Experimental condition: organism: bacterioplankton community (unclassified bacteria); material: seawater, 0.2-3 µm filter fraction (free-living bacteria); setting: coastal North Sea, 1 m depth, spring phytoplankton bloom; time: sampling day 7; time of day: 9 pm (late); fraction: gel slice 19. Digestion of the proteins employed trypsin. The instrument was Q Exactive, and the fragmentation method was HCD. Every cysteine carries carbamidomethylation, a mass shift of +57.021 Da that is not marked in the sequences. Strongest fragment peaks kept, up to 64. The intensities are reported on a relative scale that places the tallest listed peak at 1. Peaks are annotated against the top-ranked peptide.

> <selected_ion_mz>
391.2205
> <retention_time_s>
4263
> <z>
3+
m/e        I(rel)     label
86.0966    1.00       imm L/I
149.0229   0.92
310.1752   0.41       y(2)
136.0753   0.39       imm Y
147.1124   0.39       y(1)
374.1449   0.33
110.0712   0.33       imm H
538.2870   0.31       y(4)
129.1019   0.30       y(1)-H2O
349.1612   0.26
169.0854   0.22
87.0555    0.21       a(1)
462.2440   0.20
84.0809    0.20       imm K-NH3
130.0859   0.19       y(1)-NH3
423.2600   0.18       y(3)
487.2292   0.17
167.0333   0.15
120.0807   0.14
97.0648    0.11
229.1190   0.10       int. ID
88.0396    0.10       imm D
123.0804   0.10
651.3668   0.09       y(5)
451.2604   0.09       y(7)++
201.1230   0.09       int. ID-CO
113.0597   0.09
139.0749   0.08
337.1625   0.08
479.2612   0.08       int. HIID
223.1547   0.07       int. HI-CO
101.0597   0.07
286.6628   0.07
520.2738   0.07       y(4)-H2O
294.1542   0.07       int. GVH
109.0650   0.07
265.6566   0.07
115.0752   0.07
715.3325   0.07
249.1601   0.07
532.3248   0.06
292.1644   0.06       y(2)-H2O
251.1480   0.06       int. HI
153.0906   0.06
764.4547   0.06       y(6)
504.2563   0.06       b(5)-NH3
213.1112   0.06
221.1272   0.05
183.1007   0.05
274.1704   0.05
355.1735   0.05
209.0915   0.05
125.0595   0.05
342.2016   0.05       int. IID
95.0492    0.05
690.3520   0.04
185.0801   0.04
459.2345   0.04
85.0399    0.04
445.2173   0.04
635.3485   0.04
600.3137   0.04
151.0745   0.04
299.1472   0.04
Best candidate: NGVHIIDLYK
Conf.: 0.99
Modified residues: none; Molecular formula: C54H86N14O15; Explained intensity: 54%; Bond coverage: 7 of 9; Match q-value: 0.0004; Observed mass: 1170.640 Da